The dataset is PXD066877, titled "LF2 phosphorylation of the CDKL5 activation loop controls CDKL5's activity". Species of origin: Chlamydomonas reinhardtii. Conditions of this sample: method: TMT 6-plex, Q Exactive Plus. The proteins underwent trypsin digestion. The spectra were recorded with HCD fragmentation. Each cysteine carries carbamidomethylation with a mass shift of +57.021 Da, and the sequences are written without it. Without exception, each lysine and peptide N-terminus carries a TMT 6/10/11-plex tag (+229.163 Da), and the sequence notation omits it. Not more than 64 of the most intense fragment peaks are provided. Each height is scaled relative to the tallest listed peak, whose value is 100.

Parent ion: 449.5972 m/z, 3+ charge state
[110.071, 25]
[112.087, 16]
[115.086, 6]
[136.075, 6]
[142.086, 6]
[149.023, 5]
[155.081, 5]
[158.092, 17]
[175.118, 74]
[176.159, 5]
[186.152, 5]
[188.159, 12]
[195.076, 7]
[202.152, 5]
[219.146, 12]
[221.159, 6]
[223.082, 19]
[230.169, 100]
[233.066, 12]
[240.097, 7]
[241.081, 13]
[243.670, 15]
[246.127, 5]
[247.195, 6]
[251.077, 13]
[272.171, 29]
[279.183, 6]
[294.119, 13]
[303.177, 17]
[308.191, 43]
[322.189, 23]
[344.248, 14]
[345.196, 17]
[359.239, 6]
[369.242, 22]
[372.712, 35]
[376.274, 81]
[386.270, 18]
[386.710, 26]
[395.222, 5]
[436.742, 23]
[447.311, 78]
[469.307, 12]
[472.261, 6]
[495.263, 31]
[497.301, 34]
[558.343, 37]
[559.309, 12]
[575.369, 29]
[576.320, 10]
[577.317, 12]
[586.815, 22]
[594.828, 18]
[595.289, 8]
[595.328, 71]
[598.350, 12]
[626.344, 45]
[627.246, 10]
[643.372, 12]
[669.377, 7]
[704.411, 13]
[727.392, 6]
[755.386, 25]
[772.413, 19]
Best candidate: RQEEQAK 98%
Elemental formula: C51[13C]8H101N15[15N]2O18
Error: -1.6 ppm
Bond coverage: 5 of 6
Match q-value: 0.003
Residues the ladder does not order: Q2-E3
Ions assigned:
[110.071, 25] = unknown
[112.087, 16] = R-NH3 immonium
[115.086, 6] = unknown
[136.075, 6] = unknown
[142.086, 6] = unknown
[149.023, 5] = unknown
[155.081, 5] = unknown
[158.092, 17] = unknown
[175.118, 74] = unknown
[176.159, 5] = unknown
[186.152, 5] = unknown
[188.159, 12] = unknown
[195.076, 7] = unknown
[202.152, 5] = unknown
[219.146, 12] = unknown
[221.159, 6] = unknown
[223.082, 19] = unknown
[230.169, 100] = whole tag
[233.066, 12] = unknown
[240.097, 7] = unknown
[241.081, 13] = unknown
[243.670, 15] = unknown
[246.127, 5] = unknown
[247.195, 6] = unknown
[251.077, 13] = unknown
[272.171, 29] = unknown
[279.183, 6] = unknown
[294.119, 13] = unknown
[303.177, 17] = unknown
[308.191, 43] = unknown
[322.189, 23] = b3^2
[344.248, 14] = unknown
[345.196, 17] = unknown
[359.239, 6] = unknown
[369.242, 22] = unknown
[372.712, 35] = unknown
[376.274, 81] = y1
[386.270, 18] = b1
[386.710, 26] = b4^2
[395.222, 5] = unknown
[436.742, 23] = unknown
[447.311, 78] = y2
[469.307, 12] = unknown
[472.261, 6] = unknown
[495.263, 31] = unknown
[497.301, 34] = b2-NH3
[558.343, 37] = y3-NH3
[559.309, 12] = unknown
[575.369, 29] = y3
[576.320, 10] = unknown
[577.317, 12] = unknown
[586.815, 22] = unknown
[594.828, 18] = unknown
[595.289, 8] = unknown
[595.328, 71] = unknown
[598.350, 12] = unknown
[626.344, 45] = b3-NH3
[627.246, 10] = unknown
[643.372, 12] = b3
[669.377, 7] = unknown
[704.411, 13] = y4
[727.392, 6] = unknown
[755.386, 25] = b4-NH3
[772.413, 19] = b4